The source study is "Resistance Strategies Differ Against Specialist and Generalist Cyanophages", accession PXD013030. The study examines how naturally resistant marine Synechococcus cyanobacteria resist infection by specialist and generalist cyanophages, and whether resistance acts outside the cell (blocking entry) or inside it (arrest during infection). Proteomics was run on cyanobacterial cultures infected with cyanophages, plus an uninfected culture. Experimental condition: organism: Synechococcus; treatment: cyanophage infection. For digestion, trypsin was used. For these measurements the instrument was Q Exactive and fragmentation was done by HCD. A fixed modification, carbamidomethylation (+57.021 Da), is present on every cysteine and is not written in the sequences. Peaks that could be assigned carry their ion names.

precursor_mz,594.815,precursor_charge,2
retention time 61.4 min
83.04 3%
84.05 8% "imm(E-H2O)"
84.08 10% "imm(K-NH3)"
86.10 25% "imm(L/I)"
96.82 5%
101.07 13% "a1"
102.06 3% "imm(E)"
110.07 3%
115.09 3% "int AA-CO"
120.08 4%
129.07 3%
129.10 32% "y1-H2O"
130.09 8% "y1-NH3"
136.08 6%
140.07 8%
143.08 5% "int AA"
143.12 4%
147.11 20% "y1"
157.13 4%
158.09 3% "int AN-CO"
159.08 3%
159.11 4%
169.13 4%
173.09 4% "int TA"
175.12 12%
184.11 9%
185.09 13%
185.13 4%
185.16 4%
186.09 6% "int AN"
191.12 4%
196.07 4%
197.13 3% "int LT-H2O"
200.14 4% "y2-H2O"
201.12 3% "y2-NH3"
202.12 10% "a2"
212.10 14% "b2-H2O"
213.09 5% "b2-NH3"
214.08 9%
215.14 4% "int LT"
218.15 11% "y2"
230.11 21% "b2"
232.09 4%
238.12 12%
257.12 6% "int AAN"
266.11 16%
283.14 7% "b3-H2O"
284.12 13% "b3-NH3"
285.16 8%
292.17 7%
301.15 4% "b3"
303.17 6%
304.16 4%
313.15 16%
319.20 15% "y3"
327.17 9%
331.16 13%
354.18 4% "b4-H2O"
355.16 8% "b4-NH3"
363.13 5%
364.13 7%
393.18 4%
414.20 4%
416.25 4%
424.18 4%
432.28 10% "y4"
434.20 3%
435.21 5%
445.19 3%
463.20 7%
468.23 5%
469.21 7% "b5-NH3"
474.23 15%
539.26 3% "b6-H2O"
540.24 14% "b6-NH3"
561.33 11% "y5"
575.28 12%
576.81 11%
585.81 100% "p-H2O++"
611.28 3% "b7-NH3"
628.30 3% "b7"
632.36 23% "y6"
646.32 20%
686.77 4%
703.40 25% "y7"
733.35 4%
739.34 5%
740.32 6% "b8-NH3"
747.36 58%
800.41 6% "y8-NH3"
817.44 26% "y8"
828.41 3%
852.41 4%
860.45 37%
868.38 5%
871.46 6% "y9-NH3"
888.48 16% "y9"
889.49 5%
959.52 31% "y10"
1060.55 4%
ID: QTAANAAELTAK
How sure: almost certain, 99%
Modified residues: none
Intensity explained: 56%
Bonds covered: 10 of 11
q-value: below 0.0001
Likely also present: GSSVITATPSDR (2+), giving y1 (175.12) | b3 (232.09) | b4 (331.16) | y4 (474.23) | y5 (575.28) | y6 (646.32) | y7 (747.36) | y8 (860.45)